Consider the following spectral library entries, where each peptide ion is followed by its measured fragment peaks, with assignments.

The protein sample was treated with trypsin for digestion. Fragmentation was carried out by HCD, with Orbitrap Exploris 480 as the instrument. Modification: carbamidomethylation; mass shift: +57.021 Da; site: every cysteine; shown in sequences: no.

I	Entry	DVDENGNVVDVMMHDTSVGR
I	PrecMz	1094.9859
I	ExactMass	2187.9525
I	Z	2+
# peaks
121.723 (3); 143.080 (4); 147.113 (4); 175.119 (3) (y1); 187.107 (4) (a2)
215.103 (3) (b2); 231.097 (3); 232.140 (6) (y2); 245.076 (4); 260.196 (3)
274.103 (7); 330.128 (4) (b3); 346.124 (4); 357.139 (5); 375.150 (6)
399.150 (3); 417.157 (4); 418.241 (4) (y4); 445.276 (5); 459.170 (3) (b4)
468.171 (3); 486.181 (8); 500.197 (3); 504.192 (7); 519.288 (11) (y5)
532.307 (7); 573.208 (3); 583.188 (3); 601.205 (8); 619.220 (10)
629.238 (3); 630.234 (3) (b6); 634.315 (9) (y6); 646.351 (10); 654.229 (3)
672.242 (12); 677.360 (3); 690.256 (14); 727.251 (5) (b7-NH3); 728.271 (3)
744.278 (4) (b7); 747.402 (21); 755.280 (10); 771.374 (16) (y7); 773.292 (33)
791.303 (16); 808.879 (4) (y15++); 815.341 (3); 818.436 (54); 826.319 (8) (b8-NH3)
843.346 (12) (b8); 858.390 (4); 865.903 (4) (y16++); 868.367 (8); 886.378 (27)
902.413 (13) (y8); 904.390 (10); 917.504 (32); 921.912 (3) (y17-NH3++); 925.384 (3) (b9-NH3)
930.422 (6) (y17++); 957.416 (8); 975.423 (6); 987.964 (4); 988.545 (53)
1033.455 (18) (y9); 1037.979 (3); 1043.454 (3); 1057.435 (3) (b10); 1072.442 (4)
1077.487 (3); 1077.973 (4); 1086.003 (5); 1086.481 (17); 1087.945 (3)
1090.452 (11); 1101.626 (20); 1132.521 (12) (y10); 1185.523 (6); 1203.536 (5)
1216.652 (44); 1247.550 (21) (y11); 1256.561 (5); 1274.571 (4); 1287.689 (100)
1346.618 (22) (y12); 1349.645 (4); 1355.649 (3); 1356.609 (3); 1373.640 (3)
1400.774 (39); 1445.694 (6) (y13); 1501.820 (35); 1559.742 (3) (y14); 1572.857 (13)
1616.760 (4) (y15); 1670.728 (3); 1687.886 (13); 1688.854 (4); 1816.942 (3)
Reliability: 0.99

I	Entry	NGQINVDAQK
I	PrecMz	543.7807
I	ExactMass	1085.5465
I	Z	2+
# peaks
101.071 (51) (imm Q); 102.055 (11); 110.071 (18); 120.081 (3); 127.050 (9)
129.066 (6); 129.102 (92) (y1-H2O); 130.087 (18) (y1-NH3); 136.075 (12); 144.077 (13) (a2)
147.113 (40) (y1); 155.045 (6) (b2-NH3); 169.061 (5); 169.096 (3); 170.092 (6)
172.071 (32) (b2); 175.119 (8); 181.060 (6); 183.149 (3); 186.087 (16) (int GQ)
186.123 (5) (int NV-CO); 187.071 (4) (int DA); 189.099 (15); 197.128 (7); 200.139 (6) (int IN-CO)
209.102 (6); 214.118 (3) (int NV); 214.154 (4); 228.133 (6) (int IN); 240.135 (3)
255.108 (4); 257.160 (6) (y2-H2O); 258.143 (12) (y2-NH3); 262.085 (4); 265.091 (8)
266.076 (20); 275.171 (10) (y2); 282.116 (8) (b3-H2O); 283.103 (41) (b3-NH3); 283.142 (3)
299.171 (3) (int GQI); 300.129 (60) (b3); 315.128 (3) (int DAQ); 325.149 (5); 329.144 (4) (int NVD)
339.165 (5); 346.209 (24) (y3); 351.168 (7); 368.195 (4); 385.217 (3) (y7-H2O++)
400.177 (4); 410.238 (4); 413.211 (6) (b4); 414.196 (3) (int VDAQ); 443.226 (5) (y4-H2O)
444.211 (5) (y4-NH3); 449.243 (11) (y8-H2O++); 459.235 (3); 459.732 (3); 461.235 (42) (y4)
478.238 (5); 486.245 (4); 486.734 (5); 491.748 (6); 502.756 (3)
510.235 (6) (b5-NH3); 511.265 (5); 515.301 (3); 517.745 (3); 518.244 (4)
526.266 (8); 526.753 (7); 528.240 (4); 534.766 (10); 537.603 (3)
560.302 (24) (y5); 574.287 (3); 591.280 (3); 592.277 (3); 609.302 (3) (b6-NH3)
637.833 (4); 641.318 (3); 656.339 (3) (y6-H2O); 657.321 (13) (y6-NH3); 674.346 (100) (y6)
684.338 (4); 685.314 (8); 692.345 (5); 770.402 (6) (y7-NH3); 787.430 (95) (y7)
797.414 (5); 798.403 (4); 807.446 (3); 824.474 (7); 898.465 (8) (y8-NH3)
915.490 (12) (y8); 955.488 (3) (y9-NH3); 965.471 (11); 972.500 (9); 982.496 (32)
Reliability: 0.99

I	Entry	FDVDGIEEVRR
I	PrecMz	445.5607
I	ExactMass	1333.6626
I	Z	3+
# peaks
101.071 (1); 102.055 (2) (imm E); 104.053 (2); 112.087 (3) (imm R-NH3); 120.081 (100) (imm F)
129.102 (12); 130.086 (3); 136.076 (5); 141.102 (1); 143.118 (5) (int GI-CO)
144.081 (6); 147.113 (6); 149.045 (2); 157.133 (2); 158.093 (2) (y1-NH3)
159.076 (2); 159.092 (2); 170.060 (2); 171.112 (4) (int GI); 175.119 (12) (y1)
183.112 (2); 185.128 (3); 185.164 (1); 187.107 (7) (int DV-CO); 187.142 (3)
191.118 (3); 199.180 (4); 200.140 (2); 201.086 (2); 201.123 (37) (int EV-CO)
213.159 (2); 215.102 (2) (int DV); 215.139 (3); 215.647 (2) (y3++); 217.097 (10)
217.135 (1); 229.118 (8) (int EV); 231.118 (1); 233.163 (1); 234.144 (2)
235.107 (17) (a2); 244.165 (15); 246.181 (2); 249.123 (3); 260.197 (1)
261.158 (1); 263.102 (15) (b2); 272.124 (1) (int VDG); 280.168 (3) (y4++); 286.139 (7) (int DGI)
332.193 (2); 341.017 (2); 359.028 (6); 373.225 (2); 390.209 (3)
392.729 (1); 401.229 (2) (y6++); 403.233 (4); 423.710 (2); 429.743 (54) (y7++)
436.232 (7); 461.260 (2); 478.252 (2) (y8-H2O++); 478.743 (2) (y8-NH3++); 487.256 (32) (y8++)
489.279 (6); 490.280 (8); 516.311 (4); 528.281 (1) (y9-NH3++); 536.790 (62) (y9++)
542.303 (2) (y4-NH3); 550.298 (2); 552.285 (2); 553.785 (2); 573.280 (1)
576.282 (2); 585.297 (5) (y10-H2O++); 591.322 (2); 594.304 (58) (y10++); 603.350 (3)
604.353 (3); 615.381 (3); 659.388 (9); 660.390 (24); 661.392 (25)
664.343 (1); 671.347 (6) (y5-NH3); 688.373 (2) (y5); 690.377 (2); 703.406 (1)
707.383 (5); 720.366 (2); 729.397 (1); 777.397 (3); 778.418 (3)
784.447 (2); 841.449 (2) (y7-NH3); 898.474 (2); 956.477 (3) (y8-NH3); 1013.476 (2)
Reliability: 0.99

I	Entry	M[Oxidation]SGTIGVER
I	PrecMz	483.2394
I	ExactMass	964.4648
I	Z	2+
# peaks
101.107 (6); 102.055 (13) (imm E); 104.053 (5) (imm M); 110.071 (9); 129.102 (100)
130.086 (31); 136.075 (9); 143.081 (9); 143.118 (47); 147.112 (63)
171.076 (8) (b2-CH4SO); 171.112 (17); 175.119 (18) (y1); 187.144 (5); 199.107 (7)
199.180 (7); 201.123 (5); 204.133 (11); 207.079 (21) (a2); 212.139 (6)
218.149 (7); 225.098 (5); 227.101 (6); 228.098 (6) (b3-CH4SO); 235.074 (32) (b2)
240.134 (4); 242.186 (4); 248.159 (5); 249.090 (4); 260.196 (45)
269.124 (5); 272.171 (23); 287.172 (4) (y5++); 292.095 (5) (b3); 304.160 (11) (y2)
313.187 (7); 316.093 (8); 317.219 (9); 357.199 (5) (y7-H2O++); 366.199 (5) (y7++)
373.208 (11); 375.133 (11) (b4-H2O); 375.221 (5); 391.709 (4); 393.142 (7) (b4)
398.199 (16); 400.716 (24) (y8-H2O++); 403.228 (7) (y3); 414.711 (5); 418.265 (13)
433.230 (6); 442.241 (18) (y4-H2O); 450.263 (4); 450.764 (29); 451.242 (21) (precursor-CH4SO++)
460.251 (85) (y4); 465.230 (11); 474.240 (27); 477.239 (7); 517.332 (5)
523.317 (6); 527.761 (4); 528.271 (6); 531.316 (6); 538.269 (4)
547.305 (14); 564.775 (4); 565.279 (9); 573.335 (37) (y5); 585.270 (5)
607.823 (4); 624.303 (4); 630.345 (4); 631.372 (7); 640.329 (7)
641.332 (13); 657.320 (4); 658.801 (4); 674.379 (22) (y6); 687.333 (5)
688.377 (7); 689.394 (15); 694.341 (8); 704.336 (7); 705.329 (19)
713.394 (6) (y7-H2O); 731.400 (76) (y7); 737.399 (5); 738.402 (10); 751.351 (5)
771.427 (6); 772.430 (18); 786.363 (6); 787.368 (7); 795.390 (34)
800.419 (11) (y8-H2O); 810.403 (6); 818.434 (45) (y8); 828.418 (25); 836.425 (14)
Reliability: 0.99

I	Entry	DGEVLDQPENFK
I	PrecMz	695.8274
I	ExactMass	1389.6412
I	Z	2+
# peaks
101.071 (2) (imm Q); 102.055 (19) (imm E); 110.055 (4); 110.165 (2); 120.081 (5) (imm F)
129.102 (5) (y1-H2O); 130.050 (4); 130.086 (1) (y1-NH3); 136.075 (3); 145.060 (4) (a2)
147.113 (7) (y1); 169.133 (4); 173.055 (22) (b2); 173.092 (6); 175.119 (2)
183.112 (3); 185.165 (6) (int VL-CO); 187.071 (6) (int GE); 197.128 (4); 199.180 (2)
201.087 (1); 201.122 (3) (int EV-CO); 211.108 (2) (int EV-H2O); 213.159 (4) (int VL); 219.148 (2)
221.128 (13); 227.102 (2) (int PE); 228.134 (2); 229.118 (7) (int EV); 231.117 (2)
241.155 (2); 244.093 (3) (int DQ); 249.123 (5); 274.103 (9) (a3); 284.087 (9) (b3-H2O)
286.139 (5) (int GEV); 286.176 (9); 294.181 (6) (y2); 302.098 (100) (b3); 328.188 (4) (int VLD)
337.152 (2) (int QPE-H2O); 341.145 (6) (int DQP); 355.160 (5) (int QPE); 357.177 (3) (int LDQ); 360.193 (2)
370.162 (4); 373.171 (6) (a4); 383.156 (6) (b4-H2O); 391.197 (2) (y3-NH3); 401.166 (27) (b4)
408.223 (8) (y3); 415.183 (3); 460.219 (2); 469.231 (2); 486.258 (2) (a5)
488.214 (3) (int PENF); 496.244 (3) (b5-H2O); 514.250 (6) (b5); 537.269 (2) (y4); 552.793 (2)
560.317 (3); 616.299 (2); 617.295 (7) (y5-NH3); 629.286 (3); 634.319 (57) (y5)
674.850 (2); 675.345 (3); 718.431 (2); 724.890 (3); 729.389 (2)
731.296 (2); 739.343 (2); 744.369 (7) (y6-H2O); 745.352 (20) (y6-NH3); 757.344 (3)
762.377 (15) (y6); 830.434 (3); 831.453 (2); 844.403 (2); 860.375 (4) (y7-NH3)
862.421 (4); 863.418 (5); 864.435 (2); 877.403 (60) (y7); 892.420 (2)
918.463 (2); 933.461 (2); 934.480 (3); 943.531 (2); 972.492 (2)
973.472 (4); 990.486 (77) (y8); 993.499 (1); 1014.566 (1); 1015.574 (3)
1032.547 (3); 1089.555 (18) (y9); 1103.583 (3); 1104.565 (8); 1163.588 (2)
Reliability: 0.99